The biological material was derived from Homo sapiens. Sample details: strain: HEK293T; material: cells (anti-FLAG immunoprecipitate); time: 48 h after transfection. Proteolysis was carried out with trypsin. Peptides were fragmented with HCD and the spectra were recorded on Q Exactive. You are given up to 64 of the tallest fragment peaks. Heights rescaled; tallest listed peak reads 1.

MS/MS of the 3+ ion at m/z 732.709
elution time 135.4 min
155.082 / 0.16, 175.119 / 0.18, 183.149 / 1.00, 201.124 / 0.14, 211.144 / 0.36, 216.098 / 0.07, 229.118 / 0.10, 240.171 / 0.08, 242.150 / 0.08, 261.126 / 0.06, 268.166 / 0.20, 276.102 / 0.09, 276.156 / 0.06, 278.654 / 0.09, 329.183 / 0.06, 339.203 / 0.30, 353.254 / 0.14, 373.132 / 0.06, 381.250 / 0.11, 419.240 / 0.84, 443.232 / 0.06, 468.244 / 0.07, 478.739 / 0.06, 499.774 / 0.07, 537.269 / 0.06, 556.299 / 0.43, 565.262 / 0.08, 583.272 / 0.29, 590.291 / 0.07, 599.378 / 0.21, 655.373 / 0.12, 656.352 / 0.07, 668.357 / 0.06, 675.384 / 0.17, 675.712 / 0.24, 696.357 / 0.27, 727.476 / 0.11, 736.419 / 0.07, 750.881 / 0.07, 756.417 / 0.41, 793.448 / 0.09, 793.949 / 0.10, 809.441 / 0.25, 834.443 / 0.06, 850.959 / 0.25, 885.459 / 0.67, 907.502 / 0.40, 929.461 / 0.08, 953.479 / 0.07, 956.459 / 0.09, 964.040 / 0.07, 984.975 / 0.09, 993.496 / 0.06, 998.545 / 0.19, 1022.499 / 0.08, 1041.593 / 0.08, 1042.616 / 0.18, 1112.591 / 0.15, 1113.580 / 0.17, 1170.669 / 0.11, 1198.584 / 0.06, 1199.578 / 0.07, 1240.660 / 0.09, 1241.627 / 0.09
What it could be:
#1 PLQEDILM(ox)QNIETVHPFR | 99%
Modifications: oxidation on M8 | Molecular formula: C97H154N26O30S | Calculated monoisotopic mass: 2195.1045 Da | Intensity explained: 63% | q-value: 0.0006 | Taxon: Homo sapiens | Measured neutral mass: 2195.105 Da | Order not fixed by the main ion series: P1-L2, M8-Q9, P16-F17
Assignments:
- 183.15: a_2
- 419.24: y_3
- 885.46: y_7
- 556.30: y_4
- 756.42: y_6
- 211.14: b_2
- 339.20: b_3
- 583.27: b_5
- 696.36: b_6
- 809.44: b_7
- 998.55: y_8
- 175.12: y_1
- 1112.59: y_9
- 201.12: int. TV
- 655.37: y_5
- 229.12: int. DI
- 984.98: y_16-NH3^2
- 278.65: y_4^2
- 276.10: int. M(ox)Q
- 242.15: int. LQ
- 565.26: b_5-H2O
- 929.46: y_15^2
- 468.24: b_4
- 1199.58: b_10 M+1
- 750.88: y_12^2
- 499.77: y_8^2
- 1198.58: b_10
- 443.23: y_7^2
- 261.13: int. LM(ox)
- 993.50: y_16^2